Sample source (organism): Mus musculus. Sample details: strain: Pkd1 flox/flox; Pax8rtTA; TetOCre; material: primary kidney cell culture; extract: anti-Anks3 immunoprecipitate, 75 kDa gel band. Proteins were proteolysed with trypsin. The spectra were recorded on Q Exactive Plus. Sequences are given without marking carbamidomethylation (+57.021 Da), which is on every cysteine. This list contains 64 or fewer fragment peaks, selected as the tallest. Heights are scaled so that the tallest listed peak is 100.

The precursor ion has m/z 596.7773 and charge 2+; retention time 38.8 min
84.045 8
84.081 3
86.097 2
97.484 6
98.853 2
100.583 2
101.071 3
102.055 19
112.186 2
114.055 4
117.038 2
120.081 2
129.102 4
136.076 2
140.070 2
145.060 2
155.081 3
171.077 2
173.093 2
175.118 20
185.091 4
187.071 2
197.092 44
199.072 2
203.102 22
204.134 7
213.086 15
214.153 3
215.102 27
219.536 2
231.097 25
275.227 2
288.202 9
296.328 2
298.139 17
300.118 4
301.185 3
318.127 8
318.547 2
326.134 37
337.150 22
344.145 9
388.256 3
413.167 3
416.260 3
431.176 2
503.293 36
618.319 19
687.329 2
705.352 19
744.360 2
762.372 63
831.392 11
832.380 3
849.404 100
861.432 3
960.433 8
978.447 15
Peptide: (ac)-ATESGSDSQLR
Reliability: 0.99
Modifications: acetylation on the N-terminus
Formula: C46H77N15O22
Calculated monoisotopic mass: 1191.5368 Da
Mass error: +2.8 ppm
Share of listed intensity explained: 83%
Bonds covered: 10 of 10
Protein: Peptidylprolyl isomerase domain and WD repeat-containing protein 1 (Ppwd1, Q8CEC6)
Location: 2-12
Stretches of unproven order: none
Interpreted peaks:
84.045 8 imm E-H2O
84.081 3 n/a
86.097 2 imm L/I
97.484 6 n/a
98.853 2 n/a
100.583 2 n/a
101.071 3 imm Q
102.055 19 imm E
112.186 2 n/a
114.055 4 b1+
117.038 2 n/a
120.081 2 n/a
129.102 4 n/a
136.076 2 n/a
140.070 2 n/a
145.060 2 int SG
155.081 3 n/a
171.077 2 n/a
173.093 2 n/a
175.118 20 y1+
185.091 4 n/a
187.071 2 n/a
197.092 44 b2-H2O+
199.072 2 n/a
203.102 22 int TE-CO
204.134 7 n/a
213.086 15 int TE-H2O
214.153 3 n/a
215.102 27 b2+
219.536 2 n/a
231.097 25 int TE
275.227 2 n/a
288.202 9 y2+
296.328 2 n/a
298.139 17 n/a
300.118 4 int TES-H2O
301.185 3 n/a
318.127 8 int TES
318.547 2 n/a
326.134 37 b3-H2O+
337.150 22 n/a
344.145 9 b3+
388.256 3 n/a
413.167 3 b4-H2O+
416.260 3 y3+
431.176 2 b4+
503.293 36 y4+
618.319 19 y5+
687.329 2 n/a
705.352 19 y6+
744.360 2 y7-H2O+
762.372 63 y7+
831.392 11 y8-H2O+
832.380 3 y8-NH3+
849.404 100 y8+
861.432 3 n/a
960.433 8 y9-H2O+
978.447 15 y9+